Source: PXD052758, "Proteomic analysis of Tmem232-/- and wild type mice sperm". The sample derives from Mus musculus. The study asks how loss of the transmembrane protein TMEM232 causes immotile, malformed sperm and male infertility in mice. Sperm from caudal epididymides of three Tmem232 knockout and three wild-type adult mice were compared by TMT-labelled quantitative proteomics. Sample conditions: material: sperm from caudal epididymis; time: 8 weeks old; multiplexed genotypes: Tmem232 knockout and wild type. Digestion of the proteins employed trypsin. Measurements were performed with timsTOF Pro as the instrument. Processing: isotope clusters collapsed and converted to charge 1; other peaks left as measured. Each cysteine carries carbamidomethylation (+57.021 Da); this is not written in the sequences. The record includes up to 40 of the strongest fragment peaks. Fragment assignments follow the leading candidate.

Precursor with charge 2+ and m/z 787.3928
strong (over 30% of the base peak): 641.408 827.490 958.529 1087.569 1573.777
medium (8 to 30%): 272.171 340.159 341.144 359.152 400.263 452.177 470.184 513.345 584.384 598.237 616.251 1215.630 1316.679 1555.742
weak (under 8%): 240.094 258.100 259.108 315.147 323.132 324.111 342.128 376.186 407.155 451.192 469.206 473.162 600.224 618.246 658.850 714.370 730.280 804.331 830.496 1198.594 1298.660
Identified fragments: 272.17 = y2 | 400.26 = y3 | 513.35 = y4 | 584.38 = y5 | 641.41 = y6 | 827.49 = y7 | 958.53 = y8 | 1087.57 = y9 | 1215.63 = y10 | 1316.68 = y11 | 658.85 = y11++ | 359.15 = b3 | 616.25 = b5 | 1198.59 = y10-NH3 | 1298.66 = y11-H2O | 714.37 = y12-NH3++ | 240.09 = b2-H2O | 341.14 = b3-H2O | 342.13 = b3-NH3 | 469.21 = b4-H2O | 470.18 = b4-NH3 | 598.24 = b5-H2O | 730.28 = b6-NH3 | 1573.78 = precursor | 315.15 = int. WGA
Suggested sequence: EQTQEMWGALKPR
Confidence in the match: 0.99
Modifications: none | Elemental formula: C68H108N20O21S | Theoretical neutral mass: 1572.7719 Da | Mass error: -0.5 ppm | Bonds covered: 10 of 12 | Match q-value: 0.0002 | From protein: Di-N-acetylchitobiase (Ctbs, Q8R242) | Residues: 353-365 | Taxon: Mus musculus | Neutral mass: 1572.771 Da | Stretches of unproven order: E1-Q2, P12-R13